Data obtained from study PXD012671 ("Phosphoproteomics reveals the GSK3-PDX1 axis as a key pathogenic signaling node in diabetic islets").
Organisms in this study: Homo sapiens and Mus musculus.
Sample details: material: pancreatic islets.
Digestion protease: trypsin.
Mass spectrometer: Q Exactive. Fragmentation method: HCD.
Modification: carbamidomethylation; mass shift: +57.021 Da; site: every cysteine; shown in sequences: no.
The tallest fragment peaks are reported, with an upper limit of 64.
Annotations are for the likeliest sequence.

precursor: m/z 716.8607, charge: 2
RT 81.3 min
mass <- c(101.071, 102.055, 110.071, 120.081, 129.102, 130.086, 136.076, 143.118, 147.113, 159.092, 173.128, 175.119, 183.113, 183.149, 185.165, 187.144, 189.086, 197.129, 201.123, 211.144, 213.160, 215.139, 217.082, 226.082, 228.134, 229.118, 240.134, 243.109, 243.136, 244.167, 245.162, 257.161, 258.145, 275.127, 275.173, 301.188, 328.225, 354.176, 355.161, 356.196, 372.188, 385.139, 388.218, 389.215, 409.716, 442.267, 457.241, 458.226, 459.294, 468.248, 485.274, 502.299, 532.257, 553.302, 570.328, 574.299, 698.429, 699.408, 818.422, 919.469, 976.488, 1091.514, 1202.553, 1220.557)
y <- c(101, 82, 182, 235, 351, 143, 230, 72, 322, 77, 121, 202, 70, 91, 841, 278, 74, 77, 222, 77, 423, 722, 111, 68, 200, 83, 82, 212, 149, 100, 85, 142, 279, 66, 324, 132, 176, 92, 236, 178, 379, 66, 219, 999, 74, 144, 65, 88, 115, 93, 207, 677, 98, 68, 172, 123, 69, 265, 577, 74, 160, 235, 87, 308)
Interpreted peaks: 102.055 (E immonium) | 120.081 (F immonium) | 129.102 (y1-H2O) | 130.086 (y1-NH3) | 147.113 (y1) | 159.092 (W immonium) | 185.165 (a2) | 213.160 (b2) | 244.167 (y2) | 301.188 (y3) | 388.218 (y4) | 409.716 (y7^2) | 532.257 (int TPFW) | 574.299 (y5) | 818.422 (y7) | 919.469 (y8) | 976.488 (y9) | 1091.514 (y10) | 1202.553 (y11-H2O) | 1220.557 (y11)
First choice: VLEDGTPFWSGPK [99%]
Mods: none
Share of listed intensity explained: 36%
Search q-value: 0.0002
Species: Homo sapiens
Precursor neutral mass: 1431.707 Da
Residues whose order the peaks leave open: V1-L2, P7-F8